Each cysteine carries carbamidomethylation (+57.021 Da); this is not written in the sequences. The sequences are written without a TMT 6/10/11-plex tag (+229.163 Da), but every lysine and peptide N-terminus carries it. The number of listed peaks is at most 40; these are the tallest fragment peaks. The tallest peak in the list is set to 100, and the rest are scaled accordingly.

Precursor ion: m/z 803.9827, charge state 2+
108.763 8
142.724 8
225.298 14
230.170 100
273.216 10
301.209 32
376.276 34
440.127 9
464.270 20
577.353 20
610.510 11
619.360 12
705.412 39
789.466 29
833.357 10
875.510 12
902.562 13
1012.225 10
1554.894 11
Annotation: y1 +K = 376.276; y3 +NE = 619.360; y5 +GI = 789.466; b1 +A = 301.209; b2 +Y = 464.270; b3 +L = 577.353; b4 +Q = 705.412; b6 +LG = 875.510; a1 = 273.216; tag ion = 230.170
Top candidate: AYLQLGINEK
Match probability: 0.99
Other candidates: n/a
Mods: only the fixed ones
Elemental formula: C68[13C]8H125N15[15N]2O20
Monoisotopic mass: 1605.9496 Da
Precursor mass error: +0.8 ppm
Cleavages seen: 8 of 9
Order not shown by the fragments: N8-E9

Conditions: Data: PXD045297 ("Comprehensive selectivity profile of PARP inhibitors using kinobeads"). Taxonomy: Homo sapiens. The digesting enzyme was trypsin.